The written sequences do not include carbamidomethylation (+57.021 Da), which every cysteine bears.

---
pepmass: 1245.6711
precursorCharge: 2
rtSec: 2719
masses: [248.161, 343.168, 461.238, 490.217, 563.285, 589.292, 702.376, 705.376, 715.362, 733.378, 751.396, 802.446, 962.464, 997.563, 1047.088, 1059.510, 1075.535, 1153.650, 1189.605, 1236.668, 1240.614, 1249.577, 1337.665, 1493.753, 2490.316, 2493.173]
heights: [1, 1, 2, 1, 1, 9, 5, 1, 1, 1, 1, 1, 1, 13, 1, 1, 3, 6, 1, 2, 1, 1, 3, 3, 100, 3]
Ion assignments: 2490.316 = prec | 997.563 = y11 | 589.292 = y7 | 1153.650 = y13 | 702.376 = y8 | 1493.753 = b14 | 1075.535 = b10 | 1337.665 = b12 | 1236.668 = prec-18^2 | 461.238 = y5 | 563.285 = b5 | 733.378 = b7 | 962.464 = b9
Rank 1: LTGQYGLNDLYVGVPVVIGAGGAEK
Reliability: 0.90
Molecular formula: C113H180N28O35
Cleavages seen: 9 of 24
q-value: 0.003
Protein: Malate dehydrogenase (mdh, B8GVT2)
Organism: Caulobacter vibrioides
Neutral mass: 2489.328 Da
Specificity: one end was not made by the enzyme

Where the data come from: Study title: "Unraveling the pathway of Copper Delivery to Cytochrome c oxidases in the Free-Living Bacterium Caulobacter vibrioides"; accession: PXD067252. Organism: Caulobacter vibrioides NA1000. The study examines how Caulobacter vibrioides delivers copper to its aa3-type and cbb3-type cytochrome c oxidases, including the roles of the FixI ATPase, the PccA chaperone, CtaG and the outer membrane receptor TccA. Label-free proteomics compared whole-cell proteomes of wild type and Cu-trafficking or oxidase mutants, and of cells grown aerobically or microaerobically in PYE medium. Sample conditions: strain: NA1000; material: whole cells. Proteolysis was carried out with trypsin. The instrument used was timsTOF Pro.